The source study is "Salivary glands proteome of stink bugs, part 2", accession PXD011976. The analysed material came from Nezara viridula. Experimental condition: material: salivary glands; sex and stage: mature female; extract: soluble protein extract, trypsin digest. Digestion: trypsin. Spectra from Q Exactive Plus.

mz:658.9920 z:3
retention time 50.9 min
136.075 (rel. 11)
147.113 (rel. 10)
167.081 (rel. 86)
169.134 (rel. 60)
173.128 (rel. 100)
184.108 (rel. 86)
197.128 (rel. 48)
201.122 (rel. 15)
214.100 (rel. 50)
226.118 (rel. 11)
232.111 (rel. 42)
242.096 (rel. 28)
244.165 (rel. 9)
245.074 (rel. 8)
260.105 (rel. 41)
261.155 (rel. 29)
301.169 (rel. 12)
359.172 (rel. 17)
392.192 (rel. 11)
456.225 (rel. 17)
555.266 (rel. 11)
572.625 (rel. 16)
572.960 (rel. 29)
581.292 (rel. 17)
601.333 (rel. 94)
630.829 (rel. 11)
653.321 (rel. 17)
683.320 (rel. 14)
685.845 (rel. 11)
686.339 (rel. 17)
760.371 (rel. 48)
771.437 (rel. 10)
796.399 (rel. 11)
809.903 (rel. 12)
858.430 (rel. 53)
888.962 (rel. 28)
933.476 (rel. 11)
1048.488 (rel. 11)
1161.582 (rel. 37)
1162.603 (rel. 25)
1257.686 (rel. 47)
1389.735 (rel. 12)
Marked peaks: 136.075: immonium Y, 147.113: y1, 232.111: a2, 242.096: b2-H2O, 260.105: b2, 261.155: y2, 359.172: internal-VMQ, 392.192: y3, 456.225: b4, 555.266: y4, 572.625: y14 3+, 572.960: y14 3+ M+1, 581.292: y9 2+, 630.829: y10 2+, 653.321: parent-NH3 3+, 683.320: y5, 685.845: y11-H2O 2+, 686.339: y11-NH3 2+, 760.371: y12 2+, 796.399: y6, 809.903: y13 2+, 858.430: y14 2+, 933.476: y7, 1048.488: y8, 1161.582: y9
Proposed peptides:
1. QMPVMQVLDHIQYMNK: 99%
Chemical formula: C86H139N23O24S3
Theoretical neutral mass: 1973.9525 Da
Matched intensity: 43%
Measured neutral mass: 1973.954 Da